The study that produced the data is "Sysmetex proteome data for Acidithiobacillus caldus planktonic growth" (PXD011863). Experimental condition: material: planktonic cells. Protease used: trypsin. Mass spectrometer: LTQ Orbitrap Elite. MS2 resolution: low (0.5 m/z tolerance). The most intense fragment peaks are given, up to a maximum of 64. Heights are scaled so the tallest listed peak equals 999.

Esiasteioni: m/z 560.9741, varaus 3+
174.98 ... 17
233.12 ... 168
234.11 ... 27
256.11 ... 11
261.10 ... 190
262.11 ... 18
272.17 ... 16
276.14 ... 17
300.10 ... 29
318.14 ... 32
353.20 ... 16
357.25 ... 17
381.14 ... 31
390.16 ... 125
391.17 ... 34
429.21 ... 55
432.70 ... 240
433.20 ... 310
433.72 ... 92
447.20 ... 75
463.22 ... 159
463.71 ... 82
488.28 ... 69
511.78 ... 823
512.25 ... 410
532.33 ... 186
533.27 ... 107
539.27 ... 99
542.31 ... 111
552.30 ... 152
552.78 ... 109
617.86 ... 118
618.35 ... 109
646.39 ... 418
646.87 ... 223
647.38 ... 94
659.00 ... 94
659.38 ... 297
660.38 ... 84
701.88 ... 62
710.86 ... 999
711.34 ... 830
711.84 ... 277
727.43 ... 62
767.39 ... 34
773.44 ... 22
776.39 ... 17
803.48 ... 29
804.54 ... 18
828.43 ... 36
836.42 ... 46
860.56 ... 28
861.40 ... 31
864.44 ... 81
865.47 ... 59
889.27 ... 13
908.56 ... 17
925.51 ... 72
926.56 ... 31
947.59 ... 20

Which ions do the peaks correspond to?
233.12: a2; 261.10: b2; 390.16: b3; 391.17: b3 13C; 429.21: b4-H2O; 447.20: b4; 463.22: y8++; 511.78: y9++; 532.33: a5; 542.31: y4-NH3 or b5-H2O; 552.30: y10-H2O++; 617.86: y11++; 646.39: y12++; 659.38: b6; 660.38: b6 13C; 701.88: y13-H2O++; 710.86: y13++; 767.39: y14++; 828.43: y7; 925.51: y8; 926.56: y8 13C

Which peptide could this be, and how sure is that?
  FLEGIVPPPGDDLRR [99%]

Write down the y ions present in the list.
y7, y8, y9, y11, y12, y13 and y14.

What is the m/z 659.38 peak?
The annotation at m/z 659.38 is b6, which stands for the first 6 residues (FLEGIV), charge 1+.